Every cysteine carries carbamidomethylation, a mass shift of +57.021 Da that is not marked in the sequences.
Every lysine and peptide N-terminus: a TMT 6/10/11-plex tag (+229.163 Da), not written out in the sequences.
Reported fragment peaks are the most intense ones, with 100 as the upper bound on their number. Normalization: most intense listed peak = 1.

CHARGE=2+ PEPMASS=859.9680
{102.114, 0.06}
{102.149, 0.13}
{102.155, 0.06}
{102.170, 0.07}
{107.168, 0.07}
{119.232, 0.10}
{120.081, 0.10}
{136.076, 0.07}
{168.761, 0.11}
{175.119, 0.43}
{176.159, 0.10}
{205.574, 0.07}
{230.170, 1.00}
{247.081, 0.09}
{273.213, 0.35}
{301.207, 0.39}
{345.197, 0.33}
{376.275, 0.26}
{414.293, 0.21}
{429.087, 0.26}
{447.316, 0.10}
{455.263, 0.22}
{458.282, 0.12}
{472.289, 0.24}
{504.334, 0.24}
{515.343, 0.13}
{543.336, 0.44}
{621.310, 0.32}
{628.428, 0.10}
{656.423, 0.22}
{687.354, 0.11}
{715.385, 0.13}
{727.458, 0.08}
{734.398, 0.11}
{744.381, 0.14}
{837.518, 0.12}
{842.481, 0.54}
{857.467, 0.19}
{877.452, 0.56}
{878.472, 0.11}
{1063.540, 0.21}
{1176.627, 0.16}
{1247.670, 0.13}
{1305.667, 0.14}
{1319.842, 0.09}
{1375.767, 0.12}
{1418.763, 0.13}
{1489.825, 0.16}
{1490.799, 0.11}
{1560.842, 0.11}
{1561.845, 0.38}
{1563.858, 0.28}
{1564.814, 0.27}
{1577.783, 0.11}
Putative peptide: ALEIADFSGNPLSR - 0.99
Mods: only the fixed ones
Monoisotopic mass: 1717.9202 Da
Explained intensity: 48%
Cleavages seen: 8 of 13
Precursor neutral mass: 1717.921 Da
Stretches of unproven order: F7-N10, P11-S13
Marked peaks: imm. F (120.081); y(1) (175.119); tag ion (230.170); a(1) (273.213); b(1) (301.207); b(2) (414.293); y(4)-17 (455.263); y(4) (472.289); a(3) (515.343); b(3) (543.336); a(4) (628.428); b(4) (656.423); b(5) (727.458); b(6) (842.481); y(8) (877.452); b(10) (1247.670); y(12) (1305.667)

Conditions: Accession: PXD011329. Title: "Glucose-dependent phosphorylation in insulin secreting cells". The sample derives from Rattus norvegicus. Conditions of this sample: strain: INS-1E; material: cell lysate; medium: Krebs-Ringer bicarbonate HEPES buffer; multiplexed conditions: high glucose 16.7 mM and low glucose 2.5 mM at 5, 30 and 60 min. Proteins were cut into peptides with trypsin. Analysis was carried out on LTQ Orbitrap Elite.